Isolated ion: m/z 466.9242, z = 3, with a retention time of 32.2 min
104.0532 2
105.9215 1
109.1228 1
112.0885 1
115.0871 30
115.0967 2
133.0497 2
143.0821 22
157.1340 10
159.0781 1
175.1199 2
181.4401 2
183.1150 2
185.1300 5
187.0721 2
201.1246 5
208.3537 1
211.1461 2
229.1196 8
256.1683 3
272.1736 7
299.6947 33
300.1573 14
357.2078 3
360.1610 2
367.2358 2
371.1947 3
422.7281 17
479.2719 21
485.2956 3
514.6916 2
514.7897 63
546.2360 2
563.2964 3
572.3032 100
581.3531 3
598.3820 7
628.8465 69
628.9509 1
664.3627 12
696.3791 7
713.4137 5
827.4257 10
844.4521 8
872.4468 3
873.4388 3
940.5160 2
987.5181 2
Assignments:
| m/z | ion |
|---|---|
| 104.0532 | imm. M |
| 112.0885 | imm. R-NH3 |
| 115.0871 | a2 |
| 143.0821 | b2 |
| 157.1340 | AL-CO internal |
| 159.0781 | DA-CO internal |
| 175.1199 | y1 |
| 185.1300 | AL internal |
| 187.0721 | DA internal |
| 201.1246 | LD-CO internal |
| 229.1196 | LD internal |
| 256.1683 | b3 |
| 272.1736 | y2 |
| 299.6947 | y5++ |
| 300.1573 | ALD internal |
| 357.2078 | y6++ |
| 360.1610 | IMD internal |
| 371.1947 | b4 |
| 422.7281 | y7++ |
| 479.2719 | y8++ |
| 485.2956 | y4 |
| 514.7897 | y9++ |
| 563.2964 | y10-H2O++ |
| 572.3032 | y10++ |
| 581.3531 | y5-NH3 |
| 598.3820 | y5 |
| 628.8465 | y11++ |
| 664.3627 | y12++ |
| 696.3791 | y6-NH3 |
| 713.4137 | y6 |
| 827.4257 | y7-NH3 |
| 844.4521 | y7 |
| 940.5160 | y8-NH3 |
Hits:
* AALDAIMDLGRPR [0.99]
Mods: none
Monoisotopic mass: 1397.7449 Da
Error: +4.2 ppm
Intensity explained: 95%
Bond coverage: 11 of 12
Order taken from the database: G10-R11

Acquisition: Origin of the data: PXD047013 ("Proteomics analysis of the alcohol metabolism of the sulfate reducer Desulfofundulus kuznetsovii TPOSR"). Organism of origin: Desulfofundulus sp. TPOSR. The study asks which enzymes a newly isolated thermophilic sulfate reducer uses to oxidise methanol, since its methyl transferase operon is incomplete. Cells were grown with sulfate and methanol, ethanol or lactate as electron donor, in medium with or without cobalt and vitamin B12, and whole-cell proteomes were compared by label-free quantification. Cleaved with trypsin. For these measurements the instrument was Orbitrap Exploris 480 and fragmentation was done by HCD.